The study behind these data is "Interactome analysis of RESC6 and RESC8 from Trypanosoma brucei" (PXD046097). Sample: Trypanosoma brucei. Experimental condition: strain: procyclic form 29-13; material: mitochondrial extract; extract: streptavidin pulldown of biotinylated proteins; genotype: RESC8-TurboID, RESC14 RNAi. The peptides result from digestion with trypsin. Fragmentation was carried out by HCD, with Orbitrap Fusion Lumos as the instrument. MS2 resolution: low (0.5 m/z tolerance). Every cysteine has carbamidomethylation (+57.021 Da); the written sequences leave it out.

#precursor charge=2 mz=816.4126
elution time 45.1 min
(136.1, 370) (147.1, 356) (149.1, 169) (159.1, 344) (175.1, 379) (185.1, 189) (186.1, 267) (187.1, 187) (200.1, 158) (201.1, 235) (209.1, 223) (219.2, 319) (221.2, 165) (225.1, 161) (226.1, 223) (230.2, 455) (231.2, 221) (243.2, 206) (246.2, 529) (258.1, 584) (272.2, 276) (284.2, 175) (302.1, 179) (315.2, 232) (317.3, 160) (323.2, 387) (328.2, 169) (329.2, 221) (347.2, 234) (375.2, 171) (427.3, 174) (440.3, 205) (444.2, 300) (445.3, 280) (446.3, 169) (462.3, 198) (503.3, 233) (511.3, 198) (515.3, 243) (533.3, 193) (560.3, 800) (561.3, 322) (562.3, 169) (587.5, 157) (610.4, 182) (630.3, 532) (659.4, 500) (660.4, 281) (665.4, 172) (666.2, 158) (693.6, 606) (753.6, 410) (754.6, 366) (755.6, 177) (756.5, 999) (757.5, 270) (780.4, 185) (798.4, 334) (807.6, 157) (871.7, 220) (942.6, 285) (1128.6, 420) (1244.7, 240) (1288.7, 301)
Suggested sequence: VFPCGEADPTIQAVK (99%)
Monoisotopic mass: 1630.8025 Da; Share of listed intensity explained: 33%; Bond coverage: 11 of 14
Peak assignments:
y1 147.1
y2 246.2
y3 317.3
y4 445.3
y6 659.4
y7 756.5
y8 871.7
y9 942.6
y11 1128.6
y12 1288.7
y13++ 693.6
y4-H2O 427.3
a2 219.2
a5 533.3
prec-H2O++ 807.6
y6 isotope 660.4
y7 isotope 757.5